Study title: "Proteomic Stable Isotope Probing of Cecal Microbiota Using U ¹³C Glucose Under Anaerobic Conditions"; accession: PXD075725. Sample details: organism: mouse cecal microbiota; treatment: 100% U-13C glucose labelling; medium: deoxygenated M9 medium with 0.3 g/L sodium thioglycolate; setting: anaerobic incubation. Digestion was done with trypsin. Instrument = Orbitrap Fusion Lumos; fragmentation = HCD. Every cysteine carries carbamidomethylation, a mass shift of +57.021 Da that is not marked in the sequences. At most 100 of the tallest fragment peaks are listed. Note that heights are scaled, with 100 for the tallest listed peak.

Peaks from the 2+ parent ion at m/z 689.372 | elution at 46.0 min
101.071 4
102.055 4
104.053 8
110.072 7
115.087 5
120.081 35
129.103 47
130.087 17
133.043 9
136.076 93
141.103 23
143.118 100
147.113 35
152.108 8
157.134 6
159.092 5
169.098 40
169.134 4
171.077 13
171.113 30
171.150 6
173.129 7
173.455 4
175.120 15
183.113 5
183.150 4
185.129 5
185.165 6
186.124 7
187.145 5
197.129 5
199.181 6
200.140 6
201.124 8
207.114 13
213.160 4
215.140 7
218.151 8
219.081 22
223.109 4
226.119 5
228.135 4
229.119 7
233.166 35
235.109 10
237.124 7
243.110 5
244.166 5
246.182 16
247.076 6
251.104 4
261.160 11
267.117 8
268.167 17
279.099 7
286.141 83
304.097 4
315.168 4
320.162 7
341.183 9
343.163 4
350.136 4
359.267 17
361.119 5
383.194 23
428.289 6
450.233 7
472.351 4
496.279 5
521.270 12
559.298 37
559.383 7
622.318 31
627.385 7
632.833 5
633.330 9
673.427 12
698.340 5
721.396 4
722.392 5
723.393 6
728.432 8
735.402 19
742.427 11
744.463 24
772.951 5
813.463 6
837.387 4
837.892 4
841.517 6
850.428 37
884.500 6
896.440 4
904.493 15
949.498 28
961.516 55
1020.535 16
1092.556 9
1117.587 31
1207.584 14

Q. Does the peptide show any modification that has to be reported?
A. No.

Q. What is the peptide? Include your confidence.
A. IFPAVDITASSTR
Match probability: 99%

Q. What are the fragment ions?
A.
120.08: imm(F)
175.12: y1
233.17: a2
261.16: b2
268.17: int(PAV)
383.19: int(PAVD)
450.23: y4
496.28: int(PAVDI)
521.27: y5
559.30: y11++
622.32: y6
632.83: y12++
735.40: y7
850.43: y8
949.50: y9
1020.54: y10
1117.59: y11
Likely interfering peptide: GIDMGCANSILVK [z=2] - y1 147.11, b2 171.11, y2 246.18, b3 286.14, y3 359.27, y4 472.35, y5 559.38, y6 673.43, y7 744.46, y8 904.49, y9 961.52, y10 1092.56, y11 1207.58